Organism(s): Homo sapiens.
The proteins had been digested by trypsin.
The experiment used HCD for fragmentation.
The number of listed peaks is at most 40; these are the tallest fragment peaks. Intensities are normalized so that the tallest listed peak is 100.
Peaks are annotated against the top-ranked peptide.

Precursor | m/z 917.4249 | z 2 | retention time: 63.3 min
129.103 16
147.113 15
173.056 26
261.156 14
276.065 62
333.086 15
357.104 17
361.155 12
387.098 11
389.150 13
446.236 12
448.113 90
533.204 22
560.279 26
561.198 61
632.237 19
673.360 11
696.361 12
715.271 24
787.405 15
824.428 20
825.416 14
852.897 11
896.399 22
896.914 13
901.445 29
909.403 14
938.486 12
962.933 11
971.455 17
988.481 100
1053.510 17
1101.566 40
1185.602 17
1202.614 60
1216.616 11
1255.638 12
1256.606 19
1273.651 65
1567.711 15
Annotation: [(147.113, "y1 +K"), (261.156, "y2 +N"), (446.236, "y4 +NA"), (560.279, "y5 +N"), (673.360, "y6 +L"), (787.405, "y7 +N"), (901.445, "y8 +N"), (988.481, "y9 +S"), (1101.566, "y10 +L"), (1202.614, "y11 +T"), (1273.651, "y12 +A"), (173.056, "b1 +[+43.0058]-E"), (333.086, "b2 +C[+57.0215]"), (448.113, "b3 +D"), (561.198, "b4 +I"), (632.237, "b5 +A"), (129.103, "y1-H2O"), (971.455, "y9-NH3"), (1255.638, "y12-H2O"), (715.271, "b6-H2O"), (533.204, "a4"), (276.065, "internal-C[+57.0215]D"), (389.150, "internal-C[+57.0215]DI")]
Leading candidate: [+43.0058]-EC[+57.0215]DIATLSNNLNNANK [0.99]
Molecular formula: C72H120N24O30S
Source protein: E3 ubiquitin-protein ligase Topors (TOPORS, Q9NS56)
Location: 965-980
Species: Homo sapiens
Observed mass: 1832.835 Da